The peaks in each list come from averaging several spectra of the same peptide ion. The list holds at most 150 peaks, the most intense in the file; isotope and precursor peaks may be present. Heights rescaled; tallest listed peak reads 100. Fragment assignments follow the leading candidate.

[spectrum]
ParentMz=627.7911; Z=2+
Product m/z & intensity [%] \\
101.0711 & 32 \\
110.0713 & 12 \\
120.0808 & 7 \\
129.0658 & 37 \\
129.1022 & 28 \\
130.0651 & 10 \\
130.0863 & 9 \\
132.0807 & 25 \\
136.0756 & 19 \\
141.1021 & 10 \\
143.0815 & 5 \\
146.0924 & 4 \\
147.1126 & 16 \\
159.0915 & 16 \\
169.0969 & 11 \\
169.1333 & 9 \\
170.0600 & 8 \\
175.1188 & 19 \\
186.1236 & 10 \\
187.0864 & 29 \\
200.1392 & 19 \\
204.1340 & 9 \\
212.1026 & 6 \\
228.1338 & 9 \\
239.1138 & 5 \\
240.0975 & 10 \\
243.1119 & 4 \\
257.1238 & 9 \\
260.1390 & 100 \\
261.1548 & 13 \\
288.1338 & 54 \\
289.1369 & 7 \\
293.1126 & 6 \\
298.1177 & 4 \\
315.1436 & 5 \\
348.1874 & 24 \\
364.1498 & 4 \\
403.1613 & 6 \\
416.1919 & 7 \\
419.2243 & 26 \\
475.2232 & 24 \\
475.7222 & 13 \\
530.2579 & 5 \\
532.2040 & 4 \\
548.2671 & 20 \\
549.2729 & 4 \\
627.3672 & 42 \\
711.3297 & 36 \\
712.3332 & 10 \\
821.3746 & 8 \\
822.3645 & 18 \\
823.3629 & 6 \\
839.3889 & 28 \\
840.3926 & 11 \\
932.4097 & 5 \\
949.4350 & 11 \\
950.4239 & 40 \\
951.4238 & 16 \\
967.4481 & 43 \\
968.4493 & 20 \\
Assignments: imm Q = 101.0711, y1-H2O = 129.1022, y1-NH3 = 130.0863, imm Y = 136.0756, y1 = 147.1126, imm W = 159.0915, y2-H2O = 186.1236, y2 = 204.1340, internal QQ = 257.1238, a2 = 260.1390, y3 = 261.1548, b2 = 288.1338, b2 M+1 = 289.1369, internal YE = 293.1126, internal WQ = 315.1436, y4 = 348.1874, internal YEA = 364.1498, b3 = 416.1919, y5 = 419.2243, y9-H2O++ = 475.2232, y9-H2O++ M+1 = 475.7222, y6-H2O = 530.2579, y6 = 548.2671, y6 M+1 = 549.2729, y7 = 711.3297, y7 M+1 = 712.3332, y8-H2O = 821.3746, y8-NH3 = 822.3645, y8-NH3 M+1 = 823.3629, y8 = 839.3889, y8 M+1 = 840.3926, y9-H2O = 949.4350, y9-NH3 = 950.4239, y9-NH3 M+1 = 951.4238, y9 = 967.4481, y9 M+1 = 968.4493
Sequence: TWQQYEASGGK
P(correct): 99%
Could also be: none in contention
Molecular formula: C55H79N15O19
Share of listed intensity explained: 70%
Cleavages seen: 9 of 10
Source protein: Thiol:disulfide interchange protein DsbG (dsbG, P77202)
Organism: Escherichia coli
Order not fixed by the main ion series: T1-W2

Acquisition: Source species: Escherichia coli. Fragmentation = HCD.